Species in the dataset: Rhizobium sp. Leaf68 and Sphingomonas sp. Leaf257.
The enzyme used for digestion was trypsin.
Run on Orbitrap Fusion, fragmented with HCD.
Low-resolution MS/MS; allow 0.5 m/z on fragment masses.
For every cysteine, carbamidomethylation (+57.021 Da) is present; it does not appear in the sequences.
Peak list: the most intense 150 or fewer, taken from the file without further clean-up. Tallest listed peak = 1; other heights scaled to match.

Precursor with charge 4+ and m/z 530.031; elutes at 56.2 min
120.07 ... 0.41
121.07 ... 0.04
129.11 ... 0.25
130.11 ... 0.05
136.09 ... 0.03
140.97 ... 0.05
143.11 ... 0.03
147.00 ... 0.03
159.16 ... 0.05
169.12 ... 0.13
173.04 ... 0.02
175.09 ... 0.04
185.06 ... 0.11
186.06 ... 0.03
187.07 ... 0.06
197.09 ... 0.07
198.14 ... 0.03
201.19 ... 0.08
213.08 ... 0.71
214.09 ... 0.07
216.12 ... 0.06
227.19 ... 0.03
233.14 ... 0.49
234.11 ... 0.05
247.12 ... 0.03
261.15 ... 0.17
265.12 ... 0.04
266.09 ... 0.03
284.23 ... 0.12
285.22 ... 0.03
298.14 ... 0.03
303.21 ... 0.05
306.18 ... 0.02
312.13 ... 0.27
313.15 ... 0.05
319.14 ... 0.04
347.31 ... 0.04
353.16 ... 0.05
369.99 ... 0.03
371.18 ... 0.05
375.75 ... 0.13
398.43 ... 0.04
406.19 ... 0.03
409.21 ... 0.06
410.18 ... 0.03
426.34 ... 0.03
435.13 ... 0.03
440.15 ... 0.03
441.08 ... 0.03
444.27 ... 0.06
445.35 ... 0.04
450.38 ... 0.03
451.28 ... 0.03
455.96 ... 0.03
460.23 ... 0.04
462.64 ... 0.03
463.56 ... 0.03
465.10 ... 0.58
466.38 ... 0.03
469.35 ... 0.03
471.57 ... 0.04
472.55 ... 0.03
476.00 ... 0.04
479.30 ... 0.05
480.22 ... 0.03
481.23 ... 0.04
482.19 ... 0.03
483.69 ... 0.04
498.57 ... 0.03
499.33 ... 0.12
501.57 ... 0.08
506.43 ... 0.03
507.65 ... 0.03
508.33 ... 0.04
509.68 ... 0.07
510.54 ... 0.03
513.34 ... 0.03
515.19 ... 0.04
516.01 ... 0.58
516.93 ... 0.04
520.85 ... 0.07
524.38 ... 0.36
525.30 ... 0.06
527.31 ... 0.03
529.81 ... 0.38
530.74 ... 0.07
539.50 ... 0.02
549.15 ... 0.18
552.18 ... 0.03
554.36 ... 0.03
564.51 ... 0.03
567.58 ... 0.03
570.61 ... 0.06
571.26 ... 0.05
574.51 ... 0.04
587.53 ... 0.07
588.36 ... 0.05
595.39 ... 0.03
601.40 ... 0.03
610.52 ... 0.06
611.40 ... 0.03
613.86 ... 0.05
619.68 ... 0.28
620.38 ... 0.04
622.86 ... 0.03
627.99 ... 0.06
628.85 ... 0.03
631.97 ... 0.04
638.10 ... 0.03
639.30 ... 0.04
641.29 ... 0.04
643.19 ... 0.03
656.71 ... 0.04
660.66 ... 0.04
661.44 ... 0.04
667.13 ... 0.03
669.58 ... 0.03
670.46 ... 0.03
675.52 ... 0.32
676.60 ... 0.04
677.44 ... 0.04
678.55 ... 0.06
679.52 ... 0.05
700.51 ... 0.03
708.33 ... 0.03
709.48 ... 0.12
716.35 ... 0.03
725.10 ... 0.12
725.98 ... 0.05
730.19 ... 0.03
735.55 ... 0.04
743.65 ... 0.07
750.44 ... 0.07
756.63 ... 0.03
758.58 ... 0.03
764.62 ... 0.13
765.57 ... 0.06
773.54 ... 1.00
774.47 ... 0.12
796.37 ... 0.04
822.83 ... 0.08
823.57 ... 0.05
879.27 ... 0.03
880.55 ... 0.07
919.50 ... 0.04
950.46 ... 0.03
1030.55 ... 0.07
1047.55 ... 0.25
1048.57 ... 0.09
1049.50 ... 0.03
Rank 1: IFPDVPVSSKPAEVRM(ox)GSGK
ID confidence: 0.99
Elemental formula: C93H153N25O29S
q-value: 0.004
Fragment annotation: 773.54 is y15++, 516.01 is y15+++, 233.14 is a2, 120.07 is F immonium, 524.38 is y10++, 675.52 is y13++, 619.68 is b12++ or y18+++, 129.11 is y1-H2O, 1047.55 is y10, 549.15 is y16+++, 261.15 is b2, 764.62 is y15-H2O++, 375.75 is y7++, 725.10 is y14++ or b14-H2O++, 1048.57 is y10 isotope, 950.46 is y9